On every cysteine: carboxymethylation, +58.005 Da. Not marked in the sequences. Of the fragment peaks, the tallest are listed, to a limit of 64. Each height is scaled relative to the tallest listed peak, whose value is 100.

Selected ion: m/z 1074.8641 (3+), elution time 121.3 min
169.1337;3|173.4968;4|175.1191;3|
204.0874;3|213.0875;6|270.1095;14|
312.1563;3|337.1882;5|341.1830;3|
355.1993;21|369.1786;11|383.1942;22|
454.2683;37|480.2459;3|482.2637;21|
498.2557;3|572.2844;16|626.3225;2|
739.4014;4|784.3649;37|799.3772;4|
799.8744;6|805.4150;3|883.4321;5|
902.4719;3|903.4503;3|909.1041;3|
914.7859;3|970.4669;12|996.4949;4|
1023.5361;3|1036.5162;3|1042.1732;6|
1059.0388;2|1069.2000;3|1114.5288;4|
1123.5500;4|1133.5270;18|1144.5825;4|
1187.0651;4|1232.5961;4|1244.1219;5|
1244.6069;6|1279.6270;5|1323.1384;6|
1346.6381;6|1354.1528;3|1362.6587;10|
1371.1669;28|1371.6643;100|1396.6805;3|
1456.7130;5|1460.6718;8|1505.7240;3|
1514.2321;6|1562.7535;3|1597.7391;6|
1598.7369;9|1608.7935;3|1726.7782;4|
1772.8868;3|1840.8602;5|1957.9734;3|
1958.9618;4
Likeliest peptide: VPDGLPSALEQLYLEHNNVYSVPDSYFR (near certain)
Molecular formula: C147H216N36O46
Error: +1.1 ppm
Share of listed intensity explained: 58%
Cleavages seen: 15 of 27
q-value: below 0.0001
Neutral mass: 3221.570 Da
Order not shown by the fragments: V1-D3, P6-L9, E10-L14, P23-D24, S25-F27
What each peak is:
y1 +R 175.1191
y4 +SYF 572.2844
y6 +PD 784.3649
y7 +V 883.4321
y8 +S 970.4669
y9 +Y 1133.5270
y10 +V 1232.5961
y11 +N 1346.6381
y12 +N 1460.6718
y13 +H 1597.7391
y13^2 799.3772
y14 +E 1726.7782
y19^2 1187.0651
y23^2 1371.1669
b3 +VPD 312.1563
b4 +G 369.1786
b5 +L 482.2637
y23-17^2 1362.6587
a2 169.1337
a4 341.1830
a5 454.2683
precursor-17^3 1069.2000
PDG internal 270.1095
GLPS internal 355.1993
PDGL internal 383.1942
PDGLP internal 480.2459
PSALE internal 498.2557
y13^2+i 799.8744
y13+i 1598.7369

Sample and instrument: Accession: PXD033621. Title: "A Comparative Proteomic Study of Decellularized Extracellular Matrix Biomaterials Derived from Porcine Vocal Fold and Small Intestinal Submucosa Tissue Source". The sample analysed here came from Sus scrofa. Recorded for this sample: material: vocal fold; treatment: decellularized. Protease: trypsin. Instrument: Orbitrap Fusion.